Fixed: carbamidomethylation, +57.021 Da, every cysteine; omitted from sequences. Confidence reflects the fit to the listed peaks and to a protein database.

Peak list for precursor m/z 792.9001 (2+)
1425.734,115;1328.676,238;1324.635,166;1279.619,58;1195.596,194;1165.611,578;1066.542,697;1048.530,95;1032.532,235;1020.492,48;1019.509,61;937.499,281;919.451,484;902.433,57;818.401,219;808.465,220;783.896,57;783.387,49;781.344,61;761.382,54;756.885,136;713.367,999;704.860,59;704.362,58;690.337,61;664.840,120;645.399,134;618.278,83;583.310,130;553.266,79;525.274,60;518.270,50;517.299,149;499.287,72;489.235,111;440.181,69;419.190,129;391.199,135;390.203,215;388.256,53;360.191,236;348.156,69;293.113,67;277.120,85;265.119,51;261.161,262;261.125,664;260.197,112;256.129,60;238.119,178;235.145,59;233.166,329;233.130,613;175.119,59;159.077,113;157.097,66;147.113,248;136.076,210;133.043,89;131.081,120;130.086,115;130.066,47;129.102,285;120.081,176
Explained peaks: 147.113 is y1 +K, 690.337 is y6, 761.382 is y7 +A, 818.401 is y8 +G, 919.451 is y9 +T, 1032.532 is y10 +I, 1195.596 is y11 +Y, 1324.635 is y12 +E, 261.161 is b2 +LF, 390.203 is b3 +E, 553.266 is b4 +Y, 129.102 is y1-H2O, 130.086 is y1-NH3, 233.166 is a2, 525.274 is a4, 783.896 is p-H2O(2+), 440.181 is int(FEY), 120.081 is imm F, 136.076 is imm Y
Interpretation: LFEYITGANEDGKK
Assignment confidence: 99%
Calculated monoisotopic mass: 1583.7831 Da
Cleavages seen: 8 of 13
Observed mass: 1583.786 Da
Residues whose order the peaks leave open: L1-F2, N9-K13

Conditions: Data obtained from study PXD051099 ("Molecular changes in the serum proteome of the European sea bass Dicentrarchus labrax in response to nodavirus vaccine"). Species of origin: Dicentrarchus labrax. Conditions of this sample: material: blood serum. The protease here was trypsin. Analysis was carried out on Orbitrap Exploris 480.